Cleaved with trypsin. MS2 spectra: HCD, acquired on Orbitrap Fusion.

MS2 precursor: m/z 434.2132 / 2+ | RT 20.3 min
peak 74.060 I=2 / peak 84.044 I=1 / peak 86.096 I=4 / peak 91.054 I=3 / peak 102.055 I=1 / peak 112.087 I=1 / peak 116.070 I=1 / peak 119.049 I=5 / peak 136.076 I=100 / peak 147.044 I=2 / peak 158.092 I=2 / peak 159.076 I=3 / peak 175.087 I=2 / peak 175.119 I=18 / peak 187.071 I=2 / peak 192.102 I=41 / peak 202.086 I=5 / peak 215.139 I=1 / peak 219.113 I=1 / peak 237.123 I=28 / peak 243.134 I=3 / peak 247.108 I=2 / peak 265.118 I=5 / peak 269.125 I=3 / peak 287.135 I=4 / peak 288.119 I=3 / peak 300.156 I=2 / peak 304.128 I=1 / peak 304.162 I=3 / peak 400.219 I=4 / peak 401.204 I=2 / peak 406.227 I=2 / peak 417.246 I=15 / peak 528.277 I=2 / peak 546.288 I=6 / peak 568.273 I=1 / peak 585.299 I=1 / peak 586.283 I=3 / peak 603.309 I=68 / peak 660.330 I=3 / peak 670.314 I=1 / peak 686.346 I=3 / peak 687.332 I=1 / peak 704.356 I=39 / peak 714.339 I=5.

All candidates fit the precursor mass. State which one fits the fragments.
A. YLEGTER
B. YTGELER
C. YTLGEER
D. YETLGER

Option B.

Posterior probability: 99%
Annotated peaks: 74.060: immonium T | 84.044: immonium E-H2O | 86.096: immonium L/I | 102.055: immonium E | 112.087: immonium R-NH3 | 136.076: immonium Y | 158.092: y1-NH3+ | 159.076: int(TG) | 175.119: y1+ | 187.071: int(GE) | 215.139: int(EL-CO) | 237.123: a2+ | 243.134: int(EL) | 247.108: b2-H2O+ | 265.118: b2+ | 287.135: y2-NH3+ | 288.119: int(TGE) | 300.156: int(GEL) | 304.128: b3-H2O+ | 304.162: y2+ | 400.219: y3-NH3+ | 401.204: int(TGEL) | 417.246: y3+ | 528.277: y4-H2O+ | 546.288: y4+ | 585.299: y5-H2O+ | 586.283: y5-NH3+ | 603.309: y5+ | 686.346: y6-H2O+ | 687.332: y6-NH3+ | 704.356: y6+